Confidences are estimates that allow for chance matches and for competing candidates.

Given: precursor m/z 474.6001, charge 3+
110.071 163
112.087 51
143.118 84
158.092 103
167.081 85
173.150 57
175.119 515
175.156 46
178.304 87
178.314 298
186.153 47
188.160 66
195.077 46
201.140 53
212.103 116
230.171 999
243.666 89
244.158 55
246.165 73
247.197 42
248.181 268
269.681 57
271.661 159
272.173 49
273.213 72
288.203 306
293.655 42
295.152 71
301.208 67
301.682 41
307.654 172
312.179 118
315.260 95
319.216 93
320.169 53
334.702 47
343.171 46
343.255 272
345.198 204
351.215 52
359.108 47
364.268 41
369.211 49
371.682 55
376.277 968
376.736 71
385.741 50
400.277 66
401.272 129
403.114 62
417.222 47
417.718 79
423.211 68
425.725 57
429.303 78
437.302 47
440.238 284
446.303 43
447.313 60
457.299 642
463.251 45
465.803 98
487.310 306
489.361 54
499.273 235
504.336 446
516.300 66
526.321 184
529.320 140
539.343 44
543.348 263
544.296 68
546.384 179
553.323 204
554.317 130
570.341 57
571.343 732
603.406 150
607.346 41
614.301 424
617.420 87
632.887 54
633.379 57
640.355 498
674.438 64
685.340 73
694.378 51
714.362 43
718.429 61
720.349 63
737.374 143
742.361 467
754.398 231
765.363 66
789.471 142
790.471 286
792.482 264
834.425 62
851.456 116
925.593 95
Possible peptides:
1) (+229.16)-INNPNSLQHR (prob. 0.99)
Mods: a TMT 6/10/11-plex tag on the N-terminus; Molecular formula: C57[13C]4H101N20[15N]O18; Error: +3.3 ppm; Bonds covered: 9 of 9; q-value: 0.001; Order taken from the database: none
Fragment matches:
230.171	tag ion
571.343	b3
457.299	b2
175.119	y1
640.355	y5
440.238	y3
343.255	b1
543.348	a3
754.398	y6
553.323	y4
110.071	imm(H)
737.374	y6-NH3
554.317	b3-NH3
312.179	y2
851.456	y7
158.092	y1-NH3
315.260	a1
417.718	y7-NH3++
429.303	a2
295.152	y2-NH3
423.211	y3-NH3
834.425	y7-NH3
112.087	imm(R-NH3)
417.222	y7-H2O++

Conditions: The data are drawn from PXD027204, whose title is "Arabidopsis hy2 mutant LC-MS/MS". The sample under study is from Arabidopsis thaliana. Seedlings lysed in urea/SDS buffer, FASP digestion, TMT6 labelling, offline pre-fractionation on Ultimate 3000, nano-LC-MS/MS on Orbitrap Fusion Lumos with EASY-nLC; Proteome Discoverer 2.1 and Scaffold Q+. The sample: strain: Col-4; material: seedlings; genotype: wild type; medium: half-strength Murashige and Skoog, 1% sucrose, agar; fraction: 5. The digesting enzyme was trypsin. Mass spectrometer: Orbitrap Fusion Lumos. Fragmentation method: HCD.